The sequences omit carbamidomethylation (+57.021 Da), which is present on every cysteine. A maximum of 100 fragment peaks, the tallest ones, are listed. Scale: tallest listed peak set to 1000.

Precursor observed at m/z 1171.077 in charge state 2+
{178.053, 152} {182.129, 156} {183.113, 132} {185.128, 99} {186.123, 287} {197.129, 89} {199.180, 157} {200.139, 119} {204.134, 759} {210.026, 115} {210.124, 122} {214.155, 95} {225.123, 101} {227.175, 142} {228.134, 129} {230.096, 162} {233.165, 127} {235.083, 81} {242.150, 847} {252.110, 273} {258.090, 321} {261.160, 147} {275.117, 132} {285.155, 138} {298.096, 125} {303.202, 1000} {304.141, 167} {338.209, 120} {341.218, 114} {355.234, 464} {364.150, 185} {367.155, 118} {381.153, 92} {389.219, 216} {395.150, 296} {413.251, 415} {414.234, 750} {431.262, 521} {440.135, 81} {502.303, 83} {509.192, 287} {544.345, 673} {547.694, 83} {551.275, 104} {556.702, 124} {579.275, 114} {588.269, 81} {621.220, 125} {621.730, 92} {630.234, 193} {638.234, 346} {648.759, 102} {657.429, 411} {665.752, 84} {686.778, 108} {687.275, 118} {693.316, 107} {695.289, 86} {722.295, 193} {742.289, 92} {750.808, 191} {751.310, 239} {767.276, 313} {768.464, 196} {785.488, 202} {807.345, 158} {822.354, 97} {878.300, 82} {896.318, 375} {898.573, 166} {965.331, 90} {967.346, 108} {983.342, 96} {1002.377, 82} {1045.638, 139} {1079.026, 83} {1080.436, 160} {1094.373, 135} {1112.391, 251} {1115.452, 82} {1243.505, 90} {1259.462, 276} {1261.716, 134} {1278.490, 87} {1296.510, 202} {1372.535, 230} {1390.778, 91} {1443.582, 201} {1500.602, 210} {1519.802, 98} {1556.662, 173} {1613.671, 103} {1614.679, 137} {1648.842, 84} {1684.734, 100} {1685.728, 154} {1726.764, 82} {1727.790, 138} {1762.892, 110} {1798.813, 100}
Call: IAPCHNEEESEFLQLLQVGK
Est. probability: 99%
Mods: only the fixed ones
Elemental formula: C102H161N27O34S
Calculated monoisotopic mass: 2340.1420 Da
Share of listed intensity explained: 54%
Observed mass: 2340.139 Da
Order taken from the database: I1-A2, P3-H5, S10-E11, G19-K20
Assigned peaks: 185.128 (b2), 186.123 (y2-H2O), 204.134 (y2), 285.155 (internal QVG), 303.202 (y3), 341.218 (internal LQV), 355.234 (internal LQL), 364.150 (internal SEF), 381.153 (internal HNE), 389.219 (internal FLQ), 395.150 (internal PCH), 413.251 (y4-H2O), 414.234 (y4-NH3), 431.262 (y4), 502.303 (internal FLQL), 509.192 (internal PCHN), 544.345 (y5), 551.275 (a5), 579.275 (b5), 638.234 (internal PCHNE), 648.759 (b11^2), 657.429 (y6), 693.316 (b6), 722.295 (b12^2), 767.276 (internal PCHNEE), 768.464 (y7-NH3), 785.488 (y7), 822.354 (b7), 898.573 (y8), 1045.638 (y9), 1079.026 (y18^2), 1080.436 (b9), 1261.716 (y11), 1296.510 (b11), 1443.582 (b12), 1519.802 (y13), 1556.662 (b13), 1648.842 (y14), 1684.734 (b14), 1685.728 (b14 isotope), 1762.892 (y15)

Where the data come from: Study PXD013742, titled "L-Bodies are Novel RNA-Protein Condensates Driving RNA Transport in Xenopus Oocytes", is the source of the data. Sample organism: Xenopus laevis. The sample: material: oocyte lysate, cross-linked, size-exclusion void-volume fractions; time: stage II oocyte. Proteins were subjected to digestion with trypsin. Acquired on Q Exactive.